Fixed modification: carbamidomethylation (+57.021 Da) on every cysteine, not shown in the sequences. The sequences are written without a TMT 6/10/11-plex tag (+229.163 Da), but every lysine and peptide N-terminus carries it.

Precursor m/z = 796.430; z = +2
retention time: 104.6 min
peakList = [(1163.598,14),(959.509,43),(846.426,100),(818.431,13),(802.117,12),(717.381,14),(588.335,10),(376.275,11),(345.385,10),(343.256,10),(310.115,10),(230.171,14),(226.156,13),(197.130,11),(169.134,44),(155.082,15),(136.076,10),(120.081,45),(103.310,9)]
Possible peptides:
1) IMNEEIFGPVLT | confident, 99%
PTMs: only the fixed ones
Formula: C70[13C]4H119N14[15N]O21S
Calculated monoisotopic mass: 1590.8530 Da
Bonds covered: 6 of 11
Precursor neutral mass: 1590.845 Da
Peptide ends: one end was not made by the enzyme
Order taken from the database: M2-N3, F7-G8, P9-T12
Explained peaks:
b1 343.256
b3 588.335
b4 717.381
b5 846.426
b6 959.509
b8 1163.598
a5 818.431
GP internal 155.082
PV-CO internal 169.134
PV internal 197.130
imm F 120.081
intact tag 230.171

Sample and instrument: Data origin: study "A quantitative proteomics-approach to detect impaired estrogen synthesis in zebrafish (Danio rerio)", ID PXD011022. Organism of origin: Danio rerio. Zebrafish were exposed for 21 days to the aromatase inhibitor fadrozole at 0, 0.1, 1 and 10 µg/L in a fish short-term reproduction assay to link aromatase inhibition with reproductive effects. Liver and gonad proteomes of each sex were quantified by TMT-6plex, with the dose groups and replicates pooled into one multiplexed run per tissue. Experimental condition: material: liver; time: 21 days exposure. Proteolytic enzyme: trypsin. Instrument: Q Exactive.